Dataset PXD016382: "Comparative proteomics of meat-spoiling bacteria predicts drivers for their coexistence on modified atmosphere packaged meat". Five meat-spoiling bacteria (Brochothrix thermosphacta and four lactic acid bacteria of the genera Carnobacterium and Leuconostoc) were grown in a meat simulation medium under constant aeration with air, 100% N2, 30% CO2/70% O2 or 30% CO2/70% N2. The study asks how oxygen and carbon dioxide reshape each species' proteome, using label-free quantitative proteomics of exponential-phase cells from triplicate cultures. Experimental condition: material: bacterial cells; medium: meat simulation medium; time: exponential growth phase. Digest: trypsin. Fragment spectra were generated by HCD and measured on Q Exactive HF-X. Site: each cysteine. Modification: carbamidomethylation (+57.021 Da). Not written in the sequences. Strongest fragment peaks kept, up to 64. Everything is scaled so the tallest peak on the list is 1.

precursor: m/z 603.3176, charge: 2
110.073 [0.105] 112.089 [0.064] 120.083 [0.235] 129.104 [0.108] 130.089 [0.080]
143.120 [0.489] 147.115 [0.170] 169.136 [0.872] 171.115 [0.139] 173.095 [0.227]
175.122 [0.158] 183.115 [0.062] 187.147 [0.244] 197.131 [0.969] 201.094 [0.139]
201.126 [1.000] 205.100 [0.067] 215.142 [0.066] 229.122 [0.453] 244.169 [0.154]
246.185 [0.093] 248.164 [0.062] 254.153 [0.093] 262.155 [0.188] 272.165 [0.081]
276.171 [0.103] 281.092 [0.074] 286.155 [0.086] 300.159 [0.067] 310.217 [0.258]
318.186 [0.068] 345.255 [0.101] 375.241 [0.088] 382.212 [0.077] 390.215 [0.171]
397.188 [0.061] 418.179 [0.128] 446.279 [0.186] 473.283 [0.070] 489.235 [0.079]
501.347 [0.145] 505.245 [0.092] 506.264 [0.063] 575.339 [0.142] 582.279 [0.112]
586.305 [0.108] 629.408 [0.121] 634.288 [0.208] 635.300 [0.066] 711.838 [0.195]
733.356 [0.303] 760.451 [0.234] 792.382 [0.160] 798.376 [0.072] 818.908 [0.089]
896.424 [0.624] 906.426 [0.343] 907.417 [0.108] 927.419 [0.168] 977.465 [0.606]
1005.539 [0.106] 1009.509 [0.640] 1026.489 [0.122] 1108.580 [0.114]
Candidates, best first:
1. PVIYVEDTNR, 0.99
Chemical formula: C53H84N14O18
Theoretical neutral mass: 1204.6088 Da
Error: +9.8 ppm
Backbone bonds with an ion: 8 of 9
Source protein: UDP-N-acetylmuramoyl-L-alanyl-D-glutamate--2,6-diaminopimelate ligase (murE, A0A1D2LWG4)
Protein positions: 75-84
Organism: Brochothrix thermosphacta
Precursor neutral mass: 1204.621 Da
Matched peaks:
112.09,R-NH3 immonium
169.14,a2
175.12,y1
197.13,b2
310.22,b3
390.22,y3
473.28,b4
505.25,y4
634.29,y5
733.36,y6
896.42,y7
1009.51,y8
1108.58,y9